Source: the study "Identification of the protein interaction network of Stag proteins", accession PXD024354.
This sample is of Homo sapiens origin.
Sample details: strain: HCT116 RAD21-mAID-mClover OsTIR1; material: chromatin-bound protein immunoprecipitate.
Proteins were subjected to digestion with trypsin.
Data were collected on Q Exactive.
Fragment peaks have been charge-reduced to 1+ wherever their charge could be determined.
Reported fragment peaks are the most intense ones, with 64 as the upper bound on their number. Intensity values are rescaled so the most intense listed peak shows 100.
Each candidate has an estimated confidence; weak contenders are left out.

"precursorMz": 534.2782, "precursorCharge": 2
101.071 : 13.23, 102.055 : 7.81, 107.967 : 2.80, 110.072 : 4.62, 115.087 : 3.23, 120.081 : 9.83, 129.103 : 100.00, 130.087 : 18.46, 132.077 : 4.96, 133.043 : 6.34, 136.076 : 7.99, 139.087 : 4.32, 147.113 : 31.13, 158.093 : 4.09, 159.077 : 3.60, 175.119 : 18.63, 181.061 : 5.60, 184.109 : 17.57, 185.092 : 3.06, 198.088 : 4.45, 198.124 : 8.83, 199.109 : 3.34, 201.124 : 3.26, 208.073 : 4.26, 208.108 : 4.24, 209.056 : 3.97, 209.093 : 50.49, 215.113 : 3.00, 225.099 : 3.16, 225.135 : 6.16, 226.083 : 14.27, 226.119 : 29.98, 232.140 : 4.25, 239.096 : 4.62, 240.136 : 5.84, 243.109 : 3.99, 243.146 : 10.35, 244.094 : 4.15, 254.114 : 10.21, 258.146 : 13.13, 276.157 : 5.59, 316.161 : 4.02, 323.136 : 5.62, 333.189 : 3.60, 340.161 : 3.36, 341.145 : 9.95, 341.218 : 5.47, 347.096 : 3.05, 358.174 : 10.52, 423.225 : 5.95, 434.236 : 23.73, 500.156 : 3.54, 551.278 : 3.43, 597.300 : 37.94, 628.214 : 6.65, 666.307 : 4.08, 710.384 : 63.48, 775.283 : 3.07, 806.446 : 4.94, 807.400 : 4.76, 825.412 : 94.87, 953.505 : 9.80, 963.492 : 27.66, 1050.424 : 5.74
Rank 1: NKDLYTTGR - 0.99
Elemental formula: C45H74N14O16; Calculated monoisotopic mass: 1066.5407 Da; Share of listed intensity explained: 43%; Bonds covered: 8 of 8; Measured neutral mass: 1066.542 Da
Labelled peaks:
mz,ion
175.119,y1
232.140,y2
333.189,y3
434.236,y4
597.300,y5
710.384,y6
825.412,y7
953.505,y8
243.146,b2
358.174,b3
158.093,y1-NH3
215.113,y2-NH3
316.161,y3-NH3
807.400,y7-H2O
225.135,b2-H2O
226.119,b2-NH3
340.161,b3-H2O
341.145,b3-NH3
159.077,internal-TG
136.076,immonium Y